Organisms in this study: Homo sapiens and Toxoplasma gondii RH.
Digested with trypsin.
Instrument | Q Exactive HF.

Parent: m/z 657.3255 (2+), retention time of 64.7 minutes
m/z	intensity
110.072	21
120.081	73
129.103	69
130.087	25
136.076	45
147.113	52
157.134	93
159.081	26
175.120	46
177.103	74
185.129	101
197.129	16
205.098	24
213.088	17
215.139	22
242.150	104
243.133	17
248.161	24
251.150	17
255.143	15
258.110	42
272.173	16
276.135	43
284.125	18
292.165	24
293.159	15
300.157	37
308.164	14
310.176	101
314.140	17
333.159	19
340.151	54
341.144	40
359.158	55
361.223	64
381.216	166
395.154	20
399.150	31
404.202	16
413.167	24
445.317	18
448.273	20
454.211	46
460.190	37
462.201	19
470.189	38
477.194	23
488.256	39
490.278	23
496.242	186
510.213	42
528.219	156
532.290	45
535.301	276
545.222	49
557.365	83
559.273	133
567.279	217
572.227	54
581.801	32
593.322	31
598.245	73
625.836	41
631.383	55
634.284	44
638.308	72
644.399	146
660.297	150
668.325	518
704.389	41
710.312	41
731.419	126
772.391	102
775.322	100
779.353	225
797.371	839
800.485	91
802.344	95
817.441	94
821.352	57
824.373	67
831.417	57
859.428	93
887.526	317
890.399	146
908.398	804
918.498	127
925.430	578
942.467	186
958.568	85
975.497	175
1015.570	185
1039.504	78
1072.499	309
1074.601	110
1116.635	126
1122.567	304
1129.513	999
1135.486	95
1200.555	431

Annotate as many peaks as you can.
120.08: imm. F; 129.10: y1-H2O; 130.09: y1-NH3; 136.08: imm. Y; 147.11: y1; 157.13: a2; 177.10: internal GF-CO; 185.13: b2; 205.10: internal GF; 242.15: b3; 258.11: internal QE; 276.14: internal FQ; 292.17: y2-H2O; 310.18: y2; 333.16: internal GFQ; 341.14: internal QET-H2O; 359.16: internal QET; 381.22: y3; 454.21: y8-H2O++; 462.20: internal GFQE; 496.24: y4; 567.28: y5; 668.33: y6; 779.35: y7-H2O; 797.37: y7; 908.40: y8-NH3; 925.43: y8; 1072.50: y9; 1129.51: y10; 1200.56: y11

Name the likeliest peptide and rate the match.
  LAGFQETADAYK | 99%